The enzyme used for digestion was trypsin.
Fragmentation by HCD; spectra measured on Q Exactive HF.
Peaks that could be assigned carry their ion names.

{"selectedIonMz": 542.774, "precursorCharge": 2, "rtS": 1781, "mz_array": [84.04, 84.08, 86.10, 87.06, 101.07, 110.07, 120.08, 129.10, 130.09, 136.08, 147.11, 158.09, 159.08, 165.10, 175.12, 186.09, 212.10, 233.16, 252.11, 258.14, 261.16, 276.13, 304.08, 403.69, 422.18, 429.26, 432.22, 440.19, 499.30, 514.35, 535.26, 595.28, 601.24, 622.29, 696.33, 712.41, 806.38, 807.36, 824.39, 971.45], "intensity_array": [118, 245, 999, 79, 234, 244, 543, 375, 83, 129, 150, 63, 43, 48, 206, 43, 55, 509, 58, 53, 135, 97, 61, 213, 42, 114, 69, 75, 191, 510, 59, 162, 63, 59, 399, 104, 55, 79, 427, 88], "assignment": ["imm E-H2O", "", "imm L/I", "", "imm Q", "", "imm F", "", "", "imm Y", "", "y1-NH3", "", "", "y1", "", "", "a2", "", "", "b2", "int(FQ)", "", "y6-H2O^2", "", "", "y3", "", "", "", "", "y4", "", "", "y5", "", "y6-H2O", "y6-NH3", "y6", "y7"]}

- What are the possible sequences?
  IFQTYQER
Conf.: almost certain

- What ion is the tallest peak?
  The m/z 86.10 peak is imm L/I, meaning the immonium ion of leucine or isoleucine.

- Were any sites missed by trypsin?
  Missed sites: 0.